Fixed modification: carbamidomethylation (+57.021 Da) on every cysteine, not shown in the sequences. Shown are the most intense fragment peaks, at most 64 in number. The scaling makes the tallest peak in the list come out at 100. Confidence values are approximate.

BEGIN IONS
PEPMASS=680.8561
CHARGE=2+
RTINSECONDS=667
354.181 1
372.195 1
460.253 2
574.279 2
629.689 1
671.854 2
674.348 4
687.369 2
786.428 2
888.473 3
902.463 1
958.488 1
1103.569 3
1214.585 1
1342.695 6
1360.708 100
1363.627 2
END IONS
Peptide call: KENTTIVDGAGQK
Estimated confidence: 0.99
Error: -1.3 ppm
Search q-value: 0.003
Peptide ends: one end was not made by the enzyme
Stretches of unproven order: K1-E2, N3-T4, A10-Q12
Annotated peaks: 1360.708 = precursor+, 674.348 = y_7+, 1103.569 = y_11+, 888.473 = y_9+, 671.854 = precursor-H2O++, 687.369 = b_6+, 786.428 = b_7+, 460.253 = y_5+, 574.279 = b_5+, 958.488 = b_9+, 1214.585 = b_12+, 354.181 = b_3-H2O+

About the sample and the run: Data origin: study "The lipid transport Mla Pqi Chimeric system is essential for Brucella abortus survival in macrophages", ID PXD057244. Taxonomy: Brucella abortus. Conditions of this sample: material: cell lysate; extract: Strep-tag affinity pull-down of MpcA (MagStrep XT beads). Cleavage enzyme: trypsin. Run on timsTOF Pro.